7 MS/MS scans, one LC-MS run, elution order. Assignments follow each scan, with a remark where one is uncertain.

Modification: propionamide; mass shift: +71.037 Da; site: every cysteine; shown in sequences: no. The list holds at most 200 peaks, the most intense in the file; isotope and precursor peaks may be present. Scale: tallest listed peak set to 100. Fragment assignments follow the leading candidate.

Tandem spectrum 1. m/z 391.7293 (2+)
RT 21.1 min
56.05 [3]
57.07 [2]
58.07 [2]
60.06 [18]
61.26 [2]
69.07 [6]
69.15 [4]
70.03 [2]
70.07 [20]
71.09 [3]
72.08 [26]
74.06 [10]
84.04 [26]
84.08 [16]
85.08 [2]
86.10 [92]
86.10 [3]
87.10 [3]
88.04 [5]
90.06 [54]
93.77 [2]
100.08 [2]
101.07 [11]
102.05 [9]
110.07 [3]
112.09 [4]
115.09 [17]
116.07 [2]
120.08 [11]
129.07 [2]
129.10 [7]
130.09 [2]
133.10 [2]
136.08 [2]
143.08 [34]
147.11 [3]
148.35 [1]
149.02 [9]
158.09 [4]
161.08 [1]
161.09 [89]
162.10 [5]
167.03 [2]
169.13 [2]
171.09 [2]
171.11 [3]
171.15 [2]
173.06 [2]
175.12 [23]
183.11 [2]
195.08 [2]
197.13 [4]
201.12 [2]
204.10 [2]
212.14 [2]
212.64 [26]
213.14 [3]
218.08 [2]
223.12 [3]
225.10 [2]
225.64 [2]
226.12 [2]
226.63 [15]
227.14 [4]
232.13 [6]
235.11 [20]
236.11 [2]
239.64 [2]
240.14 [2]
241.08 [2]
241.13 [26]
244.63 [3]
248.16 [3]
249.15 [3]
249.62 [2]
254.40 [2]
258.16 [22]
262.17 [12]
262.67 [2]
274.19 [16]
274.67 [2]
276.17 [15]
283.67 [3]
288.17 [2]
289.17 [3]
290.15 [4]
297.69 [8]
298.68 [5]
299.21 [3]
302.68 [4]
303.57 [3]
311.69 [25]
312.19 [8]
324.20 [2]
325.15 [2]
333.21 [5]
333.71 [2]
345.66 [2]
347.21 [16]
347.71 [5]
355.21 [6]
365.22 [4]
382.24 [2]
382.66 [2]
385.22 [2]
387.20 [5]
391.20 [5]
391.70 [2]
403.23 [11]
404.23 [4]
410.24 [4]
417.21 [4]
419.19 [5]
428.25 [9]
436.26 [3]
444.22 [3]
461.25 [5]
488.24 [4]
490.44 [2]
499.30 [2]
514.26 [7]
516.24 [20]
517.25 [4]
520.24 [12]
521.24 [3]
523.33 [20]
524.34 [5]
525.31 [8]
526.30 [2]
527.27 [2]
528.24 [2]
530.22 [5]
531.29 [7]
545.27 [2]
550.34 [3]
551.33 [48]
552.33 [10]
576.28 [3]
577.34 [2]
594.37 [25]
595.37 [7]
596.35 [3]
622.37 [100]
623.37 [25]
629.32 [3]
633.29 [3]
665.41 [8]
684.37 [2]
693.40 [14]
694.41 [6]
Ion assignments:
70.07 imm P
72.08 imm V
74.06 a1
90.06 y1
112.09 imm R-NH3
143.08 y2-H2O
161.09 y2
162.10 y2 isotope
169.13 int PV-CO
171.11 int VA
197.13 int PV
226.63 b4²⁺
227.14 b4²⁺ isotope
232.13 y3
241.13 b2-NH3
258.16 b2
276.17 b5²⁺
302.68 b6-H2O²⁺
311.69 b6²⁺
312.19 b6²⁺ isotope
347.21 b7²⁺
347.71 b7²⁺ isotope
355.21 b3
365.22 int PPVA
428.25 y5
436.26 int PPVAA
523.33 a5
524.34 a5 isotope
525.31 y6
551.33 b5
552.33 b5 isotope
594.37 a6
622.37 b6
623.37 b6 isotope
665.41 a7
693.40 b7
694.41 b7 isotope
Hits:
* TRPPVAAA, 95%
Mods: none; Matched intensity: 52%; Source protein: Medium-chain specific acyl-CoA dehydrogenase, mitochondrial (ACADM, Q3SZB4); Measured neutral mass: 781.444 Da; Peptide ends: one end was not made by the enzyme

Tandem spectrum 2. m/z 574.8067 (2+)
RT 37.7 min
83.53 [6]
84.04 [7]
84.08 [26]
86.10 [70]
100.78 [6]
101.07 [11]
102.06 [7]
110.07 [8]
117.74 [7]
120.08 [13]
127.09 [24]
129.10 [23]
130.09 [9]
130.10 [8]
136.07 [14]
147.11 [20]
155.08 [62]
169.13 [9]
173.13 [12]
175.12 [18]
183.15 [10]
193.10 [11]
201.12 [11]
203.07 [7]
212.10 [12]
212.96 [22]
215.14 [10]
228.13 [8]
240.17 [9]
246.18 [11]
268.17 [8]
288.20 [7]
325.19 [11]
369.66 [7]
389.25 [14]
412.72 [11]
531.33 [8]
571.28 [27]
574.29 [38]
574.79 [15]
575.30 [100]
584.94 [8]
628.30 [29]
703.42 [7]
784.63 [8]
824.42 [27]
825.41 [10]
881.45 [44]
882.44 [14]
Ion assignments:
84.04 imm E-H2O
86.10 imm L/I
102.06 imm E
127.09 a2
155.08 b2
175.12 y1
240.17 a3
268.17 b3
325.19 b4
412.72 y8²⁺
571.28 y5
628.30 y6
824.42 y8
881.45 y9
Hits:
* GPIGPVGPP(ox)GER, 70%
Measured neutral mass: 1147.599 Da

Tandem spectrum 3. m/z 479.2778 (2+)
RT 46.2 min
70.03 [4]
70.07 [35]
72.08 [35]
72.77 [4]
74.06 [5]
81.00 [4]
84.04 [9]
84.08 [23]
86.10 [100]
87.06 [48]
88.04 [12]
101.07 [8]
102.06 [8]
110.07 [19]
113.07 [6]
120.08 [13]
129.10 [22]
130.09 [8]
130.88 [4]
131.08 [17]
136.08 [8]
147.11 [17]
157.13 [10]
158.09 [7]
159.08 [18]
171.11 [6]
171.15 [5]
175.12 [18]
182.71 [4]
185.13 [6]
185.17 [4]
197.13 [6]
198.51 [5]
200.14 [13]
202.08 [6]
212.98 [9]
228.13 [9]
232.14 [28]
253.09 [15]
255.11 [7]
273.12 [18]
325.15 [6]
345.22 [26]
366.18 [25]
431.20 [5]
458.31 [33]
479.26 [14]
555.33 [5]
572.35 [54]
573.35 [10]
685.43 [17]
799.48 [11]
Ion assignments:
86.10 imm L/I
87.06 imm N
131.08 a2
158.09 y1-NH3
159.08 b2
171.11 int IG
175.12 y1
200.14 int NL-CO
202.08 int SN
228.13 int NL
232.14 y2
255.11 b3-H2O
273.12 b3
345.22 y3
458.31 y4
572.35 y5
573.35 y5 isotope
685.43 y6
799.48 y7
Hits:
* ASNLNLIGR, 99%
Mods: none; Matched intensity: 55%; Source protein: Protein cereblon (CRBN, Q0P564); Measured neutral mass: 956.541 Da

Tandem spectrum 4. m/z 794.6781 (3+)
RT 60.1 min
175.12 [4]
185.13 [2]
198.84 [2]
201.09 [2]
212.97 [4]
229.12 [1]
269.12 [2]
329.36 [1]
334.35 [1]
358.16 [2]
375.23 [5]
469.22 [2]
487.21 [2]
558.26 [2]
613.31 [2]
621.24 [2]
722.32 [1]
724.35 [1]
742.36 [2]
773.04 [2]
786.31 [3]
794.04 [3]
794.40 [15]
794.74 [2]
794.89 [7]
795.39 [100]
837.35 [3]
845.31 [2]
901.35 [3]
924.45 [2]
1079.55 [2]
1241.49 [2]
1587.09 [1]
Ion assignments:
175.12 y1
185.13 b2
269.12 int GPN
358.16 int EEV
469.22 y3
613.31 b6
621.24 y10²⁺
722.32 y6-CH4SO
724.35 b7-H2O
742.36 b7
786.31 y6
837.35 y7-CH4SO
901.35 y7
1241.49 y10
Hits:
* ALAEEVEVQDGPNEDGEMFM(ox)R, 75%
* ALAEEVEVQDGPNEDGEM(ox)FMR, 15%
Localization is not certain.
Source protein: Cytochrome c1, heme protein, mitochondrial (CYC1, P00125); Measured neutral mass: 2381.012 Da

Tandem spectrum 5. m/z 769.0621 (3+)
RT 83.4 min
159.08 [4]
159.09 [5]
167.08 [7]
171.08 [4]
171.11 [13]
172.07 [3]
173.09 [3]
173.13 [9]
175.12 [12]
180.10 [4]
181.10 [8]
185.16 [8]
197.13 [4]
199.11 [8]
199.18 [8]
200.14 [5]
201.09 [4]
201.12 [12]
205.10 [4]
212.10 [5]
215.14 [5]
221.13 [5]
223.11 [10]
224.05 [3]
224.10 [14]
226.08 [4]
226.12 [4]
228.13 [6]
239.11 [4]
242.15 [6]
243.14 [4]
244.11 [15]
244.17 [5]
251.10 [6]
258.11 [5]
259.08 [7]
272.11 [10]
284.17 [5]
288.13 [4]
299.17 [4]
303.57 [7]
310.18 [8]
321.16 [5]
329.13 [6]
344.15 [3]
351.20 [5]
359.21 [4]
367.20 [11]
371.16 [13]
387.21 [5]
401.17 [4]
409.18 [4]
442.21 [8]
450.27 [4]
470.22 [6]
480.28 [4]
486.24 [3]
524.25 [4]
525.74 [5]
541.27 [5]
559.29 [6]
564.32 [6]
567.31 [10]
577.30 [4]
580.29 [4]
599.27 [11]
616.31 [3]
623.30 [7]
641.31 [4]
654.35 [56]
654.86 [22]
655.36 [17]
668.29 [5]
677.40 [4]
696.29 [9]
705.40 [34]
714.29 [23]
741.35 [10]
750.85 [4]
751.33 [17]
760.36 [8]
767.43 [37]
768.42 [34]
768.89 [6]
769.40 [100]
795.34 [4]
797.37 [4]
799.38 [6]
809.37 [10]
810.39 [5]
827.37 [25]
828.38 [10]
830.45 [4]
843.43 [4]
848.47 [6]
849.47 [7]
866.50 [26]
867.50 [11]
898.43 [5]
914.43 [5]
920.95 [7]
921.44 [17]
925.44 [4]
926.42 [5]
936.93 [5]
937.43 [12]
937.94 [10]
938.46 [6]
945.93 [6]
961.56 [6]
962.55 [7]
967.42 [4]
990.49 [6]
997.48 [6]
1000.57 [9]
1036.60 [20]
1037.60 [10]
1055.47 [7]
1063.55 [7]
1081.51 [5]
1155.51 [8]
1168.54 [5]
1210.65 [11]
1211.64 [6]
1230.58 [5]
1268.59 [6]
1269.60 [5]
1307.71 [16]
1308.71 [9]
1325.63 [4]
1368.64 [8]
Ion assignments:
171.11 b2
310.18 y2
329.13 int PCG
344.15 int DVE
351.20 b4-H2O
367.20 y3
371.16 int PTGD
401.17 int GDVE
442.21 int LPCG
480.28 y4
541.27 b6
567.31 y5
599.27 int PTGDVE
654.35 y6
655.36 y6 isotope
767.43 y7
849.47 y8-NH3
866.50 y8
867.50 y8 isotope
961.56 y9-H2O
962.55 y9-NH3
997.48 b10
1036.60 y10
1037.60 y10 isotope
1210.65 y11
1268.59 b12
1269.60 b12 isotope
1307.71 y12
1308.71 y12 isotope
1325.63 b13
Hits:
* AVPTGDVEDLPCGLVLSSIGYK with an M+1 precursor, 99%
Mods: only the fixed ones; Matched intensity: 30%; Source protein: NADPH:adrenodoxin oxidoreductase, mitochondrial (FDXR, P08165); Measured neutral mass: 2304.164 Da (M+1 peak)

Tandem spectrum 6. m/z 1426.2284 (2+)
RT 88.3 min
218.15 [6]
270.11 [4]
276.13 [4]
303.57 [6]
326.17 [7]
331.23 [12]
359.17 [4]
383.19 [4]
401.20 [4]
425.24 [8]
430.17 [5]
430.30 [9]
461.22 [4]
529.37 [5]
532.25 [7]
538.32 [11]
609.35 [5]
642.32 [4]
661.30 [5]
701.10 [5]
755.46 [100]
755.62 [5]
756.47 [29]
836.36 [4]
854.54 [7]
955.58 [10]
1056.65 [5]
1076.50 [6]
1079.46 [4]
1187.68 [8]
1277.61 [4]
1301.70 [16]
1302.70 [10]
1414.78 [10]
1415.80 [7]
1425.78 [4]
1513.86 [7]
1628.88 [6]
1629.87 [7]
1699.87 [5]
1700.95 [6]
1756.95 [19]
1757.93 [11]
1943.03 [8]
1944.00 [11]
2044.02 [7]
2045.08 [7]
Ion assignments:
218.15 y2
270.11 b3-H2O
326.17 int VPE
331.23 y3
383.19 b4-H2O
401.20 b4
425.24 int VPEV
430.17 int WGAD
430.30 y4
529.37 y5
532.25 b5
538.32 int PEVVL
661.30 b6-H2O
755.46 y7
756.47 y7 isotope
854.54 y8
955.58 y9
1056.65 y10
1076.50 b9-H2O
1187.68 y11
1301.70 y12
1302.70 y12 isotope
1414.78 y13
1513.86 y14
1628.88 y15
1756.95 y17
1943.03 y18
Hits:
* AESIMFQTWGADVINMTTVPEVVLAK with an M+1 precursor, 99%
Mods: none; Matched intensity: 74%; Source protein: S-methyl-5'-thioadenosine phosphorylase (MTAP, Q3MHF7); Measured neutral mass: 2850.442 Da (M+1 peak)

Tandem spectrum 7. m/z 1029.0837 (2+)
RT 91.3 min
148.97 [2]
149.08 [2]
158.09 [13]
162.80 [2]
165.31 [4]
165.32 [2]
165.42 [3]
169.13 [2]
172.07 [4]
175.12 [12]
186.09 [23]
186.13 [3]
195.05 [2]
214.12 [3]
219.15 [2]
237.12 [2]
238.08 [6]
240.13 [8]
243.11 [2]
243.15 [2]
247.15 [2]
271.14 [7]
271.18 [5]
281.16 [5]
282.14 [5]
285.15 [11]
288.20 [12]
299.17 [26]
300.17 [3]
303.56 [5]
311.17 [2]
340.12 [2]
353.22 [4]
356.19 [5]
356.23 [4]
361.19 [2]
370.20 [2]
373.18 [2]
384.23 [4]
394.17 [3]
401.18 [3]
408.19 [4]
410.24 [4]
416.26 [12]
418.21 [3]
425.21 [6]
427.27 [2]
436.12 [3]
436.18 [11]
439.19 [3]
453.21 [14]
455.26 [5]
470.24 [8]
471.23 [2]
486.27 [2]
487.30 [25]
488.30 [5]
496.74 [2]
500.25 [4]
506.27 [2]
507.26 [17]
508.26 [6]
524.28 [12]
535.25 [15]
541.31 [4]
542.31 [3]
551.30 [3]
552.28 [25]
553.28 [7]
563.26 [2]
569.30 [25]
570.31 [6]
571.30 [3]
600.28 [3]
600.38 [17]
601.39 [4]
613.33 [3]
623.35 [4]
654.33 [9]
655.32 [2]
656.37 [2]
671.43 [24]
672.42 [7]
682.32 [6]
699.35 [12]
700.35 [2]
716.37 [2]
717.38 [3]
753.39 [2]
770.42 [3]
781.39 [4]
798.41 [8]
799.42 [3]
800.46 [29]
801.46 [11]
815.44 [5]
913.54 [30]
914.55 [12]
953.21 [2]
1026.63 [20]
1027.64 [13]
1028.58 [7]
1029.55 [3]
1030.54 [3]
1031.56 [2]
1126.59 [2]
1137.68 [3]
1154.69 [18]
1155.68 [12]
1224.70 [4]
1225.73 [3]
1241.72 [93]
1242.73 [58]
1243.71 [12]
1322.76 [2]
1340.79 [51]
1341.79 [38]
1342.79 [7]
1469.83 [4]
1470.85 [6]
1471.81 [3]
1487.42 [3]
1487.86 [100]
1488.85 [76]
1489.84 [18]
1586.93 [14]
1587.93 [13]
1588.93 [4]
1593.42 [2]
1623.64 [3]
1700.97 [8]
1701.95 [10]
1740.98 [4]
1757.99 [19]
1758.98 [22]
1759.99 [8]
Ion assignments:
158.09 a2
172.07 int GN
175.12 y1
186.09 b2
186.13 int NV-CO
214.12 int NV
219.15 int VF-CO
247.15 int VF
271.14 int GNV
271.18 a3
281.16 b3-H2O
282.14 b3-NH3
285.15 int LGN
288.20 y2
299.17 b3
300.17 b3 isotope
356.19 b4
361.19 int NVF
416.26 y3
453.21 b5-NH3
470.24 b5
487.30 y4
488.30 y4 isotope
541.31 a6
551.30 b6-H2O
552.28 b6-NH3
553.28 b6-NH3 isotope
569.30 b6
570.31 b6 isotope
600.38 y5
601.39 y5 isotope
671.43 y6
699.35 b7-NH3
700.35 b7-NH3 isotope
716.37 b7
798.41 b8-NH3
799.42 b8-NH3 isotope
800.46 y7
801.46 y7 isotope
815.44 b8
913.54 y8
914.55 y8 isotope
1026.63 y9
1027.64 y9 isotope
1028.58 precursor²⁺
1126.59 b11-NH3
1154.69 y10
1155.68 y10 isotope
1224.70 y11-NH3
1241.72 y11
1242.73 y11 isotope
1340.79 y12
1341.79 y12 isotope
1342.79 y12 2nd isotope
1469.83 y13-H2O
1470.85 y13-H2O isotope
1487.86 y13
1488.85 y13 isotope
1586.93 y14
1587.93 y14 isotope
1588.93 y14 2nd isotope
1700.97 y15
1757.99 y16
1758.98 y16 isotope
1759.99 y16 2nd isotope
Hits:
* NALGNVFVSQLLEALAQLR with an M+1 precursor, 99%
Mods: none; Matched intensity: 77%; Source protein: Enoyl-CoA hydratase domain-containing protein 2, mitochondrial (ECHDC2, Q2TBT3); Measured neutral mass: 2056.153 Da (M+1 peak)

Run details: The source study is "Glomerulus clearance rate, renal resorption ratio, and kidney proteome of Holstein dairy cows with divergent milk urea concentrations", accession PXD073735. This one is from Bos taurus. The study asks why Holstein dairy cows with high milk urea concentrations have lower renal clearance of urea, uric acid and creatinine. It compares renal clearance and the kidney cortex and medulla proteome of 9 high-milk-urea cows with 9 low-milk-urea cows kept on the same diet. The sample: strain: German Holstein; material: kidney cortex and medulla; medium: total mixed ration, 15% crude protein. The proteins were cleaved with trypsin. MS/MS acquired on Q Exactive HF.